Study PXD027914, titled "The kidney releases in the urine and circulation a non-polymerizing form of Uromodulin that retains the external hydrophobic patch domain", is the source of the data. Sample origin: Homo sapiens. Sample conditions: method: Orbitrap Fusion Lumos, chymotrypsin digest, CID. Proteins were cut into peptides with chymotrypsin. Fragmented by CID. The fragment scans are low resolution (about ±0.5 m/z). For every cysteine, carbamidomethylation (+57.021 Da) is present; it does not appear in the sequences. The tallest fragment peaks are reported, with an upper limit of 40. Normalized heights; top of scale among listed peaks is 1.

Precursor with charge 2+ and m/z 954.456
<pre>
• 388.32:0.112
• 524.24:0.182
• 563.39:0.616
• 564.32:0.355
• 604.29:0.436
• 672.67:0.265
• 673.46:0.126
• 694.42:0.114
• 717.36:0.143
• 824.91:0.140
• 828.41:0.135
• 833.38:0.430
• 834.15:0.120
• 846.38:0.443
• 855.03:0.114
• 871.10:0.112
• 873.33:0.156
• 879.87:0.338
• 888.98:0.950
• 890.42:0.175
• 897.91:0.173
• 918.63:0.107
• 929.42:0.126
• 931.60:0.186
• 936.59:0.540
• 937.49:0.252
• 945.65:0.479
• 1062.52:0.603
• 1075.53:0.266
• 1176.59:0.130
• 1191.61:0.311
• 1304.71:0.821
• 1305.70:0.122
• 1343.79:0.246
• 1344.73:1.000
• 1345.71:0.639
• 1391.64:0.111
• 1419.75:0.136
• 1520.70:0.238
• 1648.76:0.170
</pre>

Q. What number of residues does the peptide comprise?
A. Residue count: 16.

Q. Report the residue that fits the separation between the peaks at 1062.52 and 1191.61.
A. A residue mass of 129.04, that of glutamate (E), matches the observed gap of 129.09.

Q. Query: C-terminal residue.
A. Leucine or isoleucine, written L/I.

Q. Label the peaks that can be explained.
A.
388.32: y3
833.38: y7
1062.52: y9
1191.61: y10
1304.71: y11
1419.75: y12
855.03: y14++
717.36: b6
846.38: b7
1075.53: b9
1176.59: b10
1391.64: b12
1520.70: b13
1648.76: b14
824.91: b14++
888.98: b15++
828.41: b7-H2O
929.42: b8-H2O
604.29: b5 or y5
945.65: precursor-H2O++
1305.70: y11 iso1

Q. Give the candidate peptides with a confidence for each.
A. AKCEDLETQTQSEKQL
Posterior probability: 99%